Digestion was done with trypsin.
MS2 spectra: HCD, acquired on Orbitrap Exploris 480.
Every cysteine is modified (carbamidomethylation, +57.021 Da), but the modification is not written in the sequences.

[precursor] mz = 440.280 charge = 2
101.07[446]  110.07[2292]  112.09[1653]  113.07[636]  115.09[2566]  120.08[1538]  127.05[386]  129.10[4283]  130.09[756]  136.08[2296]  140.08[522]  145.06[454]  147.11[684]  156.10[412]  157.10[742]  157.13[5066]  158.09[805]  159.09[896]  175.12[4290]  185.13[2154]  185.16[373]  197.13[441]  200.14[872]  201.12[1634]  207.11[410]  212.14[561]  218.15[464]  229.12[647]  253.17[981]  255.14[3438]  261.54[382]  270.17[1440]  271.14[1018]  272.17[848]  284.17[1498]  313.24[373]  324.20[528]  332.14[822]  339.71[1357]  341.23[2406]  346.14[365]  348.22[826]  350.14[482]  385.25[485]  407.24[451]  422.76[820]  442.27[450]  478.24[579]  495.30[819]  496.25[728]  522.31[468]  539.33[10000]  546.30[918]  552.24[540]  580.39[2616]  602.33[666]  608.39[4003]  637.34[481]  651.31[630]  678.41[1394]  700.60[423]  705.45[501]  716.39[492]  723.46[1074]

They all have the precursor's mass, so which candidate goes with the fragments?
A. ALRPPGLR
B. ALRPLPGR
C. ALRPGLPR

Answer: C

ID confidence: very high, 99%
What each peak is: 112.09 (R-NH3 immonium), 157.13 (a2), 158.09 (y1-NH3), 175.12 (y1), 185.13 (b2), 255.14 (y2-NH3), 270.17 (y5²⁺), 272.17 (y2), 313.24 (a3), 324.20 (b3-NH3), 339.71 (y6-NH3²⁺), 341.23 (b3), 348.22 (y6²⁺), 385.25 (y3), 442.27 (y4), 495.30 (b5), 522.31 (y5-NH3), 539.33 (y5), 580.39 (a6), 608.39 (b6), 678.41 (y6-NH3), 705.45 (b7)